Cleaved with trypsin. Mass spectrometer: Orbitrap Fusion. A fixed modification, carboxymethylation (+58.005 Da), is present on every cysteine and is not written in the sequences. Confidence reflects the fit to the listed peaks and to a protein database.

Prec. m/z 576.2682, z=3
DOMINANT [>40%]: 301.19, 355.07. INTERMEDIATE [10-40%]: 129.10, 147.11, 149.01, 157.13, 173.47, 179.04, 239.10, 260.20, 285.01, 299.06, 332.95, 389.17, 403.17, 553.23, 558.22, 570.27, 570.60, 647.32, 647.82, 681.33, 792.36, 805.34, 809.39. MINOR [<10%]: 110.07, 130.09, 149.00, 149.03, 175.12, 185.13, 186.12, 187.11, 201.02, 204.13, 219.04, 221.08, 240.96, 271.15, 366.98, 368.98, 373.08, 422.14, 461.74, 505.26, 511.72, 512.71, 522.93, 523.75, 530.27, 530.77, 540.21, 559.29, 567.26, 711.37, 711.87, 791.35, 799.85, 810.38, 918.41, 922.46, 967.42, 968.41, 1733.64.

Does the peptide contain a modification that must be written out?
No, none to report.

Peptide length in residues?
Length: 15 residues.

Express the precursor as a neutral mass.
1725.783 Da [(m/z − 1.00728) × 3].

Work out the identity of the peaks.
147.11 [y1 +K], 204.13 [y2 +G], 553.23 [y5 +STC], 681.33 [y6 +K], 809.39 [y7 +Q], 922.46 [y8 +L], 461.74 [y8^2+], 530.27 [y9^2+ +H], 647.32 [y11^2+ +AY], 711.37 [y12^2+ +K], 219.04 [b2 +CG], 805.34 [b7], 403.17 [b7^2+], 918.41 [b8 +L], 523.75 [b9^2+ +Q], 129.10 [y1-H2O], 130.09 [y1-NH3], 186.12 [y2-H2O], 187.11 [y2-NH3], 792.36 [y7-NH3], 570.27 [precursor-H2O^3+], 570.60 [precursor-NH3^3+], 110.07 [Imm-H], 530.77 [y9^2+ M+1], 647.82 [y11^2+ M+1], 711.87 [y12^2+ M+1]

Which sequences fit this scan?
* CGSKAYHLQKSTCGK	near certain, 99%

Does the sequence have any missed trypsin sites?
2, located after K4 and K10.

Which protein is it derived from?
Large ribosomal subunit protein eL37 (RPL37, P61927), residues 22 to 36.

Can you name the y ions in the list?
y1, y2, y5, y6, y7, y8, y9, y11 and y12.

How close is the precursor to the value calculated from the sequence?
The theoretical value, m/z 576.2678, yields a relative error of +0.8 ppm.